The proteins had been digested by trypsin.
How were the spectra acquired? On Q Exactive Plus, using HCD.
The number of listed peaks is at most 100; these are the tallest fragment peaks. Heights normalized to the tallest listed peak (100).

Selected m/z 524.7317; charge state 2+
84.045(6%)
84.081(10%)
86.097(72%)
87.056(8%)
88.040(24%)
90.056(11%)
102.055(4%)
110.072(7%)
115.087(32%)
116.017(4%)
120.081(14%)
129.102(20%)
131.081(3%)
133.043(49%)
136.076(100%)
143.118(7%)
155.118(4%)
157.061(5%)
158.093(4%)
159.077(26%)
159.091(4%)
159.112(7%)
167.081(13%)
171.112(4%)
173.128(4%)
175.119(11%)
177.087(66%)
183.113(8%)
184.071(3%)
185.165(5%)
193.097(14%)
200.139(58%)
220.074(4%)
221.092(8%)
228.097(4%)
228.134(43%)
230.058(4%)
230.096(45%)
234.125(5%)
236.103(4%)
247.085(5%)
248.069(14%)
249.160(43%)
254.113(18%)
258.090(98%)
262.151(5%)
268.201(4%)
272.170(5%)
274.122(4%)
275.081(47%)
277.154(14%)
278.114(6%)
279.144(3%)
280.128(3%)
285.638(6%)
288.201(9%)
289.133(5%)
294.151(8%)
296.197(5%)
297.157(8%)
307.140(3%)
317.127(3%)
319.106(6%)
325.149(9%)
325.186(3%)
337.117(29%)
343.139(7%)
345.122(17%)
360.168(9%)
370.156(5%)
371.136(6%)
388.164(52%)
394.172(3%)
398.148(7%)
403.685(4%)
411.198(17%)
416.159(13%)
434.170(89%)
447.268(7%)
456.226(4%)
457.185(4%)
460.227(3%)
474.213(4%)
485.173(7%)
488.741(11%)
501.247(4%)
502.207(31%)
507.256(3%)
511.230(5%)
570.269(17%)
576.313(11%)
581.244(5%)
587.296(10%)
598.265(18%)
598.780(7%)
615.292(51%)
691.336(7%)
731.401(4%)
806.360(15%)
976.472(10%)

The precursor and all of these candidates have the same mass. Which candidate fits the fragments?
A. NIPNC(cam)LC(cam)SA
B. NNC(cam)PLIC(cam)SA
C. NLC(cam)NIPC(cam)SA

The answer is C, NLC(cam)NIPC(cam)SA.

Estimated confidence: confident, 99%
Identified fragments:
90.056,y_1
177.087,y_2
337.117,y_3
434.170,y_4
228.134,b_2
388.164,b_3
502.207,b_4
615.292,b_5
159.077,y_2-H2O
319.106,y_3-H2O
416.159,y_4-H2O
370.156,b_3-H2O
371.136,b_3-NH3
598.265,b_5-NH3
87.056,a_1
200.139,a_2
360.168,a_3
474.213,a_4
587.296,a_5
325.186,int. NIP
345.122,int. PC(cam)S
501.247,int. LC(cam)NI
86.097,immonium L/I
133.043,immonium C(cam)